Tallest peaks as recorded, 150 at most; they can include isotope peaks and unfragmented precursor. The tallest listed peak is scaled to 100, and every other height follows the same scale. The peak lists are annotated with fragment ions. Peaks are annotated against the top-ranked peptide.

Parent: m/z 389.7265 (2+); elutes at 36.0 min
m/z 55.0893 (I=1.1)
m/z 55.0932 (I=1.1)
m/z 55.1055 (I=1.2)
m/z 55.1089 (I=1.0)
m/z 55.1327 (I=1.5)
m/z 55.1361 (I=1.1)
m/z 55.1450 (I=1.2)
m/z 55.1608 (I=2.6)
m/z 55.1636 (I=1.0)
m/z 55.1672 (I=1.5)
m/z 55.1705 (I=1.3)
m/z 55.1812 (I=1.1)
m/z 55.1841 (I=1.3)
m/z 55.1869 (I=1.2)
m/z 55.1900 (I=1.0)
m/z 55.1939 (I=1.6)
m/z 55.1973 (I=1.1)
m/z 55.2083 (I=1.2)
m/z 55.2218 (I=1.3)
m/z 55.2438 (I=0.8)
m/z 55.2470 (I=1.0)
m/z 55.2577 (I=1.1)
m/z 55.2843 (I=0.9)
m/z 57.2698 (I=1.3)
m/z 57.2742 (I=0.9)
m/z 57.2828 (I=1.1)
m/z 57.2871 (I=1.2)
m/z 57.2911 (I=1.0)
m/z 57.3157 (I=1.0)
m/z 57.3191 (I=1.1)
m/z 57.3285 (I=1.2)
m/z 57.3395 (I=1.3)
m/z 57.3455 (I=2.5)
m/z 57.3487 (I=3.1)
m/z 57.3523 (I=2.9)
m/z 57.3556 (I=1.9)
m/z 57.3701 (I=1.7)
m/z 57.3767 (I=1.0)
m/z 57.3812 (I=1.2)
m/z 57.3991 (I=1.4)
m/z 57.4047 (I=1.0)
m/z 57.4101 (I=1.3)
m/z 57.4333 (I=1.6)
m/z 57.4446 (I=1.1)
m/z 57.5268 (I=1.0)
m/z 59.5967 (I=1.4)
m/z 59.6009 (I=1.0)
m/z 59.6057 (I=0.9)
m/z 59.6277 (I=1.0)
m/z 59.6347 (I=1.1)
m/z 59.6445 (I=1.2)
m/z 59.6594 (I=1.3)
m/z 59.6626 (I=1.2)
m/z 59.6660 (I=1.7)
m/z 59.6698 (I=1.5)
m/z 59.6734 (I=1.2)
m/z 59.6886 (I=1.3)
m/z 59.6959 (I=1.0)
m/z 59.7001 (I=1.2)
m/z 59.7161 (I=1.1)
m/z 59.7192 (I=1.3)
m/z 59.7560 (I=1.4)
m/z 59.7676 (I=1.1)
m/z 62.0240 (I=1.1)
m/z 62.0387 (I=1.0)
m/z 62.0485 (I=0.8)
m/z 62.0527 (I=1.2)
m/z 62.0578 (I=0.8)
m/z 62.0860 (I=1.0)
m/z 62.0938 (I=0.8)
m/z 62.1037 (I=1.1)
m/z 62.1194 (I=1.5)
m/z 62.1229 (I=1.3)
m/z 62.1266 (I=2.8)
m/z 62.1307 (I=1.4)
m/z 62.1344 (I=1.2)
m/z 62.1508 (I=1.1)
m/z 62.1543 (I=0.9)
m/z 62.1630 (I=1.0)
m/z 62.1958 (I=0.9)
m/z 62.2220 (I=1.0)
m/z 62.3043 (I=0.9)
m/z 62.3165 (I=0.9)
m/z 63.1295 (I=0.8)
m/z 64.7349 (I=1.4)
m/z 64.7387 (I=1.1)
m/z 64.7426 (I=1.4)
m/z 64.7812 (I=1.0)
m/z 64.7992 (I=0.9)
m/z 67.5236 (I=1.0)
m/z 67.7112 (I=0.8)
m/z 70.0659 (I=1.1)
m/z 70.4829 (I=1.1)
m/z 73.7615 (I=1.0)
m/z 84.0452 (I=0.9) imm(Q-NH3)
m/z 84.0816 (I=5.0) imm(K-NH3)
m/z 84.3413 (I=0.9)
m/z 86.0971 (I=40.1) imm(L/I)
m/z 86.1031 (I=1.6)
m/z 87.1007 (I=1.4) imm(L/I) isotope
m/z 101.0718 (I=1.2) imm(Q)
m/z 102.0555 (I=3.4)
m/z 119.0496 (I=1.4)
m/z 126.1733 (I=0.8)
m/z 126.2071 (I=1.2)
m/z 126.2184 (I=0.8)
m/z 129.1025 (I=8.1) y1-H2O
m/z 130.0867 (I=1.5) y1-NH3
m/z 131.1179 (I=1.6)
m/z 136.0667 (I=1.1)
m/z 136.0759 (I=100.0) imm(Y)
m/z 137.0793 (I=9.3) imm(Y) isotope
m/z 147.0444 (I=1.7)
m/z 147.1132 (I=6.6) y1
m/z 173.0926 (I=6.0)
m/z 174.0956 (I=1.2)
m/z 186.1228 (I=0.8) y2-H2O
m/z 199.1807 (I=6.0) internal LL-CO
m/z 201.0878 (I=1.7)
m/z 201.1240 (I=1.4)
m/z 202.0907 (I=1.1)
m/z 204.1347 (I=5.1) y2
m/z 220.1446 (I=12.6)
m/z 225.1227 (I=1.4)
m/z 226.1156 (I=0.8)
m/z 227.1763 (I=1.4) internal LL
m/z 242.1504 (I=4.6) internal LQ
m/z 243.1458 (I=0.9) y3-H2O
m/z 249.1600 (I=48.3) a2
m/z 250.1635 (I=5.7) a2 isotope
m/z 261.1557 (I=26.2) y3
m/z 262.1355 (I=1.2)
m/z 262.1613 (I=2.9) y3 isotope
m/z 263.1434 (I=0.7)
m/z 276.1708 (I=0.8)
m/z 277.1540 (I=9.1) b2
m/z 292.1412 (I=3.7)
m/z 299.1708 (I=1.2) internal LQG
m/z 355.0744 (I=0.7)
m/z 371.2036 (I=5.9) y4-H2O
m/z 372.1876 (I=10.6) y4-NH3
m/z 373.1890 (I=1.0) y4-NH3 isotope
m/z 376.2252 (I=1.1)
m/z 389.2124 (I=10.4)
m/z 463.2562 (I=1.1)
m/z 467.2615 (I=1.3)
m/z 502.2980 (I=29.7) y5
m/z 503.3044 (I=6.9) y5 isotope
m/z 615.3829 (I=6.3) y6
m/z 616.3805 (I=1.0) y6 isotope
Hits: {"YLLQGGK": "95%"}
Elemental formula: C36H59N9O10; Intensity explained: 66%; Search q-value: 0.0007; Protein: Large ribosomal subunit protein uL13 (RpL13A, Q9VNE9); Position in protein: 28-34; Protein's organism: Drosophila melanogaster; Measured neutral mass: 777.438 Da; Order not fixed by the main ion series: L3-Q4

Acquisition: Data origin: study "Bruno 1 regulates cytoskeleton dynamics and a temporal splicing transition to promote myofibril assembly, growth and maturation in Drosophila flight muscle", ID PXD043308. The origin of the sample is Drosophila melanogaster. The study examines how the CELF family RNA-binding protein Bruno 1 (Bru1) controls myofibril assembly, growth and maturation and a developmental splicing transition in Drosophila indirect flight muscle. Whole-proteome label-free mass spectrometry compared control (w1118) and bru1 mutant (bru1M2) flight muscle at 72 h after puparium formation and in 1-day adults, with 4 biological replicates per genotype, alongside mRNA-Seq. Experimental condition: material: flight muscle. Proteolysis: trypsin. How were the spectra acquired? On Q Exactive HF, using HCD.